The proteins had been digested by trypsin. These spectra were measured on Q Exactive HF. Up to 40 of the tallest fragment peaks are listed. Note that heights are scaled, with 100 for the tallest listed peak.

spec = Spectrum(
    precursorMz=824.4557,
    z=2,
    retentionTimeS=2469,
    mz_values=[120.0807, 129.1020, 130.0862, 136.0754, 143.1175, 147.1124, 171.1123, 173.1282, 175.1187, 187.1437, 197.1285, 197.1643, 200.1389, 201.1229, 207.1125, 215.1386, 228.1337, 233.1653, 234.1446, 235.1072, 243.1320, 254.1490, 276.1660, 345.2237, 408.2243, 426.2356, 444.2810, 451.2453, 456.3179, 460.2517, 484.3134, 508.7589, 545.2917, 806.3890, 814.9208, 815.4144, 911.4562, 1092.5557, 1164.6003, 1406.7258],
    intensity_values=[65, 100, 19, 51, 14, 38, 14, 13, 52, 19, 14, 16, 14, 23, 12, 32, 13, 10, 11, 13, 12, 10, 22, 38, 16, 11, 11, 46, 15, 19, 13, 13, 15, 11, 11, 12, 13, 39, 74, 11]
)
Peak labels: 175.1187 (y1 +R), 911.4562 (y8), 1164.6003 (y11 +PGV), 1406.7258 (y13 +Q[+0.9840]L), 484.3134 (b4), 456.3179 (a4), 254.1490 (int. PGV), 120.0807 (imm F)
First choice: KIQ[+0.9840]LPGVFTASTTQR [0.75]
Precursor neutral mass: 1646.897 Da